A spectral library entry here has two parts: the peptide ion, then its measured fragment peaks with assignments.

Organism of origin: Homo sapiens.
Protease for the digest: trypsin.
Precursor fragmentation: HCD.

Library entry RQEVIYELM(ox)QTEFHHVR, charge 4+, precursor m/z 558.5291
peak 155.070 49
peak 155.126 51
peak 156.077 42
peak 157.095 44
peak 157.107 58 y1-H2O+
peak 157.132 156
peak 158.091 45 y1-NH3+
peak 159.076 38
peak 159.090 44
peak 165.068 32
peak 169.132 43
peak 171.112 57
peak 173.128 202
peak 175.118 498 y1+
peak 180.101 218
peak 183.111 67
peak 185.090 45
peak 185.128 39
peak 185.164 46
peak 187.142 61
peak 197.128 90
peak 199.071 40
peak 199.179 47
peak 201.122 629 internal-EV-CO
peak 212.101 39
peak 213.083 34
peak 215.138 181
peak 216.097 190
peak 229.117 167 internal-EV
peak 233.163 50
peak 240.098 38
peak 261.125 47 internal-LM(ox)
peak 265.117 140 internal-YE-CO
peak 268.138 33 b2-NH3+
peak 274.187 222 y2+
peak 275.125 41 internal-HH
peak 280.206 73
peak 288.366 37
peak 293.112 203 internal-YE
peak 305.159 37
peak 342.132 39
peak 348.191 36 y5++
peak 361.193 48
peak 366.695 54
peak 372.154 43
peak 386.213 150 a3+
peak 394.218 65 y3-NH3+
peak 401.253 57
peak 406.201 44
peak 411.245 424 y3+
peak 414.208 782 b3+
peak 485.282 204 a4+
peak 507.288 54
peak 513.275 999 b4+
peak 518.755 133
peak 543.298 47
peak 548.302 229 y4+
peak 561.287 48
peak 574.270 42
peak 598.364 414 a5+
peak 600.782 46 y9++
peak 625.823 55
peak 626.358 857 b5+
peak 661.350 40
peak 674.366 43
peak 695.371 277 y5+
peak 732.389 78
peak 738.741 80
peak 747.398 63
peak 775.418 72
peak 789.422 190 b6+
peak 801.485 60
peak 824.416 158 y6+
peak 889.461 177
peak 918.465 322 b7+
peak 925.456 280 y7+
peak 1036.505 57
peak 1053.511 246 y8+
peak 1599.437 46
Estimated confidence: almost certain

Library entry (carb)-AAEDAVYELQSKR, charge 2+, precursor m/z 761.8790
peak 110.072 190
peak 112.051 49
peak 115.051 425 b1+
peak 115.087 52
peak 120.081 75
peak 129.102 157
peak 136.063 42
peak 136.076 75 Imm-Y
peak 143.082 126
peak 147.113 51
peak 152.057 143
peak 159.076 42
peak 173.092 67 internal-AE-CO
peak 175.119 394 y1+
peak 186.087 447 b2+
peak 186.123 38
peak 201.087 180 internal-AE
peak 212.102 61
peak 232.583 31
peak 234.334 65
peak 245.077 67 internal-ED
peak 248.077 31
peak 272.126 57
peak 283.140 46
peak 298.104 80 internal-AED-H2O
peak 301.059 50
peak 303.091 31
peak 303.214 51 y2+
peak 315.129 201 b3+
peak 316.113 425 internal-AED
peak 352.483 34
peak 361.028 40
peak 387.149 310 internal-AEDA
peak 390.246 71 y3+
peak 413.130 58
peak 430.156 381 b4+
peak 430.255 79
peak 450.266 48
peak 462.248 35 y7++
peak 479.034 40
peak 501.191 272 b5+
peak 518.302 206 y4+
peak 532.020 35
peak 547.803 48
peak 581.038 37
peak 631.386 305 y5+
peak 687.159 39
peak 856.521 164
peak 906.459 66 y7-NH3+
peak 923.493 999 y7+
peak 1022.565 396 y8+
peak 1023.552 218
peak 1093.597 260 y9+
peak 1094.581 174
peak 1171.574 63
peak 1208.615 258 y10+
peak 1337.652 42 y11+
Estimated confidence: almost certain

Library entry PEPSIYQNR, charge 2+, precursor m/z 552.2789
peak 129.103 13
peak 136.076 21 Imm-Y
peak 157.097 50 internal-PS-CO
peak 167.081 36 internal-PS-H2O
peak 173.129 34
peak 175.119 50 y1+
peak 185.092 93 internal-PS
peak 197.128 10
peak 199.108 482 a2+
peak 227.102 277 b2+
peak 272.134 25 y2-NH3+
peak 280.166 42 internal-PSI-H2O
peak 289.161 40 y2+
peak 292.129 26 internal-YQ
peak 298.176 30 internal-PSI
peak 381.212 10
peak 386.238 25
peak 400.194 23 y3-NH3+
peak 417.221 76 y3+
peak 433.245 10
peak 439.230 316 y7++
peak 454.972 23
peak 534.255 20
peak 546.229 10
peak 563.255 12 y4-NH3+
peak 580.283 258 y4+
peak 693.368 185 y5+
peak 750.426 10
peak 762.387 22 y6-H2O+
peak 763.380 12 y6-NH3+
peak 780.399 303 y6+
peak 790.388 11
peak 859.437 32 y7-H2O+
peak 860.421 41 y7-NH3+
peak 861.435 29
peak 877.451 999 y7+
peak 878.630 12
peak 988.483 31 y8-H2O+
peak 1006.504 50
Estimated confidence: almost certain

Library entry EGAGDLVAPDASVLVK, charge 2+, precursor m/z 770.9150
peak 129.066 15 internal-GA
peak 129.102 13 y1-H2O+
peak 147.112 36 y1+
peak 169.060 34 b2-H2O+
peak 185.164 17 internal-LV-CO
peak 187.071 72 b2+
peak 199.070 45
peak 212.102 47
peak 213.086 22 internal-PD
peak 213.159 44 internal-LV
peak 240.097 82 b3-H2O+
peak 240.133 17
peak 244.092 101 internal-AGD
peak 246.181 35 y2+
peak 258.107 45 b3+
peak 269.123 34
peak 284.123 72 internal-APD
peak 286.138 52 internal-GDL
peak 297.118 128 b4-H2O+
peak 301.114 76 internal-GAGD
peak 312.154 14
peak 315.129 34 b4+
peak 326.169 11
peak 329.181 20
peak 339.201 12
peak 341.106 13
peak 353.143 41
peak 355.159 19 internal-APDA
peak 357.175 54 internal-AGDL
peak 359.264 122 y3+
peak 366.140 79
peak 371.153 20 internal-PDAS
peak 371.227 15 internal-ASVL
peak 381.175 12
peak 382.173 14
peak 383.191 12 internal-VAPD
peak 384.149 57
peak 385.203 11
peak 386.202 21
peak 394.135 76
peak 411.221 16
peak 412.145 700 b5-H2O+
peak 414.196 47
peak 430.156 129 b5+
peak 452.211 51
peak 452.275 13
peak 456.242 11
peak 458.332 63 y4+
peak 470.223 52 internal-PDASV
peak 479.222 31
peak 480.209 16
peak 484.200 70
peak 495.255 12
peak 497.234 85
peak 498.222 56
peak 501.193 17
peak 507.221 17
peak 513.266 40
peak 515.244 96 a6+
peak 523.250 37
peak 525.229 295 b6-H2O+
peak 541.262 47
peak 543.239 130 b6+
peak 545.364 50 y5+
peak 555.316 15
peak 565.297 37
peak 578.292 59
peak 583.306 111 internal-PDASVL
peak 596.289 15
peak 597.289 52
peak 614.314 64 a7+
peak 615.309 13
peak 616.400 119 y6+
peak 622.316 18
peak 624.299 88 b7-H2O+
peak 636.336 34
peak 640.329 45
peak 642.312 91 b7+
peak 643.304 19
peak 654.342 71
peak 664.364 15
peak 668.318 16
peak 682.377 67
peak 685.356 12
peak 695.333 19 b8-H2O+
peak 713.340 53 b8+
peak 725.417 20
peak 731.420 22 y7+
peak 735.403 42
peak 753.409 106
peak 810.460 10
peak 828.479 808 y8+
peak 852.486 35
peak 899.517 999 y9+
peak 900.342 18
peak 938.686 13
peak 998.586 517 y10+
peak 1111.670 173 y11+
peak 1226.704 71 y12+
peak 1283.714 58 y13+
Estimated confidence: almost certain